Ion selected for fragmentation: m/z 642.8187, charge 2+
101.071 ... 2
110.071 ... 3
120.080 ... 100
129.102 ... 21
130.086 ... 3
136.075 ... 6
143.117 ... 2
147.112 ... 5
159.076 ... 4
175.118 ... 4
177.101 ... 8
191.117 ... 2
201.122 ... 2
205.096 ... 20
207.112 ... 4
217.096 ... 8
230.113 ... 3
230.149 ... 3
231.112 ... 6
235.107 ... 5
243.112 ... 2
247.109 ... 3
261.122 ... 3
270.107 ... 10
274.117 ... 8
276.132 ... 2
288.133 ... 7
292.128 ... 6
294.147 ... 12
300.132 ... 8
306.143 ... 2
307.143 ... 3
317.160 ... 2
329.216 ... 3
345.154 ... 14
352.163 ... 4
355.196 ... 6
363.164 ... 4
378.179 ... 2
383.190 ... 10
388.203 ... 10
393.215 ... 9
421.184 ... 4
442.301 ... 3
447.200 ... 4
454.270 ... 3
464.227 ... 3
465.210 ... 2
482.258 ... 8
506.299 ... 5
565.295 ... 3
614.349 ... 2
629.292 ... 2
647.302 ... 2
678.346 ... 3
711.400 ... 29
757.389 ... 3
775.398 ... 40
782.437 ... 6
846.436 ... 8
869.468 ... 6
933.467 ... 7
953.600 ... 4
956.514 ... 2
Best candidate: FGFSAPGDIVM(ox)K
Certainty: 0.99
Precursor mass error: +0.7 ppm
Share of listed intensity explained: 80%
Cleavages seen: 9 of 11
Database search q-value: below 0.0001
Assigned peaks:
m/z 120.080: F immonium
m/z 129.102: y1-18
m/z 130.086: y1-17
m/z 147.112: y1
m/z 159.076: int(SA)
m/z 177.101: a2
m/z 205.096: b2
m/z 207.112: int(FS-28)
m/z 217.096: int(FS-18)
m/z 230.149: y2-64
m/z 235.107: int(FS)
m/z 247.109: int(VM(ox))
m/z 270.107: int(PGD)
m/z 274.117: int(GFS-18)
m/z 288.133: int(FSA-18)
m/z 292.128: int(GFS)
m/z 294.147: y2
m/z 306.143: int(FSA)
m/z 329.216: y3-64
m/z 352.163: b3
m/z 363.164: int(GFSA)
m/z 383.190: int(PGDI)
m/z 388.203: y7^2
m/z 393.215: y3
m/z 421.184: b4-18
m/z 442.301: y4-64
m/z 482.258: int(PGDIV)
m/z 506.299: y4
m/z 614.349: y6-64
m/z 629.292: int(PGDIVM(ox))
m/z 678.346: y6
m/z 711.400: y7-64
m/z 757.389: y7-18
m/z 775.398: y7
m/z 782.437: y8-64
m/z 846.436: y8
m/z 869.468: y9-64
m/z 933.467: y9

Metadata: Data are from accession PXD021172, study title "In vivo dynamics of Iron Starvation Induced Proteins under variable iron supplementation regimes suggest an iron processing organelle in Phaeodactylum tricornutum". Source organism: Phaeodactylum tricornutum. The sample: material: cells. The digestion used trypsin. Data were collected on Q Exactive Plus.